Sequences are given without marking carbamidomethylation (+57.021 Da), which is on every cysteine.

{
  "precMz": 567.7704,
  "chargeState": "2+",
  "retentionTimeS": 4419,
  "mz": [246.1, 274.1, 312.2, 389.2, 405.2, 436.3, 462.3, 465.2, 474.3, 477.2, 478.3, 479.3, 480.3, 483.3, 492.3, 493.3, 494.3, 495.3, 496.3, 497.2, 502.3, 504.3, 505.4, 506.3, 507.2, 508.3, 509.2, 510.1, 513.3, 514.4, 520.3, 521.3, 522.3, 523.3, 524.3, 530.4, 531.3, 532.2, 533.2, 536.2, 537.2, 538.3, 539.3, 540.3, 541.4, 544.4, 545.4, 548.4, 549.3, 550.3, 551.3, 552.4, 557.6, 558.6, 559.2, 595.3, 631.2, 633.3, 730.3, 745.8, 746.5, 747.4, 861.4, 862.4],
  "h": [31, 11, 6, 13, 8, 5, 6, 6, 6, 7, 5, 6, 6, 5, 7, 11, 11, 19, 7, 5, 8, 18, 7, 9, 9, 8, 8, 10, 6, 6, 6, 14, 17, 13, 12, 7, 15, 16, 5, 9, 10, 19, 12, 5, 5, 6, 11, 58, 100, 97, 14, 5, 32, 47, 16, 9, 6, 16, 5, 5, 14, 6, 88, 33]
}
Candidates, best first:
#1 CIDLEVEEK | confident
Modified residues: only the fixed ones; Molecular formula: C47H79N11O19S; Calculated monoisotopic mass: 1133.5274 Da; Intensity explained: 30%; Source protein: Hsp90 co-chaperone Cdc37 (CDC37, Q16543); Residues: 194-202; Species: Homo sapiens; Precursor neutral mass: 1133.526 Da; Peptide ends: one end was not made by the enzyme; Residues whose order the peaks leave open: C1-I2, E7-K9
What each peak is: 246.1 is a2; 274.1 is b2; 389.2 is b3; 405.2 is y3; 502.3 is b4; 504.3 is y4; 505.4 is y4 iso1; 558.6 is precursor-H2O++; 631.2 is b5; 633.3 is y5; 746.5 is y6; 747.4 is y6 iso1; 861.4 is y7; 862.4 is y7 iso1

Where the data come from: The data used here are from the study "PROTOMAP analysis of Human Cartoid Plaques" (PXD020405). The sample material stems from Homo sapiens. Proteins were cut into peptides with trypsin. Fragmentation technique: CID. Low-resolution MS/MS; allow 0.5 m/z on fragment masses.